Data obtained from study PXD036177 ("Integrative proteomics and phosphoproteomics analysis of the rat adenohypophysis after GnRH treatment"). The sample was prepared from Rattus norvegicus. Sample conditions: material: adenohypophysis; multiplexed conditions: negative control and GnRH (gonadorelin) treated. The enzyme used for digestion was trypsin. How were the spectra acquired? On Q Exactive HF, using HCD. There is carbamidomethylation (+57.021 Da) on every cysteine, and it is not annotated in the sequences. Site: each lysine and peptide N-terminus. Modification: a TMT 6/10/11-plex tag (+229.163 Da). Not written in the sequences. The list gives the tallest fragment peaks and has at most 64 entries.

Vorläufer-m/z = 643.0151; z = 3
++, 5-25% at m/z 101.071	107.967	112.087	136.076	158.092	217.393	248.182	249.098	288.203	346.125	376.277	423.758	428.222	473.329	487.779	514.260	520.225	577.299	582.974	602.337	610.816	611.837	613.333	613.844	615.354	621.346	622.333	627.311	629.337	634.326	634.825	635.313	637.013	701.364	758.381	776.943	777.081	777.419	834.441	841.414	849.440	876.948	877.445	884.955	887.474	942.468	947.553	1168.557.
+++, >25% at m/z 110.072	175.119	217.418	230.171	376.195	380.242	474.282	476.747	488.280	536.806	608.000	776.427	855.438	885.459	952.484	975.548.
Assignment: GKDSEPPGPIDNSR
Chance of being right: 0.99
Mods: only the fixed ones; Calculated mass: 1926.0212 Da; Mass error: +1.2 ppm; Backbone bonds with an ion: 8 of 13; Taxon: Rattus norvegicus; Residues whose order the peaks leave open: G1-D3, P9-D11, N12-S13
What each peak is: 112.09 -> immonium R-NH3, 158.09 -> y1-NH3, 175.12 -> y1, 230.17 -> cleaved tag, 376.20 -> y3, 380.24 -> b3++, 423.76 -> b4++, 428.22 -> y8++, 476.75 -> y9++, 488.28 -> b5++, 536.81 -> b6++, 577.30 -> PPGPID internal, 613.84 -> b8++, 637.01 -> precursor-H2O+++, 701.36 -> y6, 758.38 -> y7, 776.43 -> b11++, 855.44 -> y8, 947.55 -> a5, 952.48 -> y9, 975.55 -> b5, 1168.56 -> y11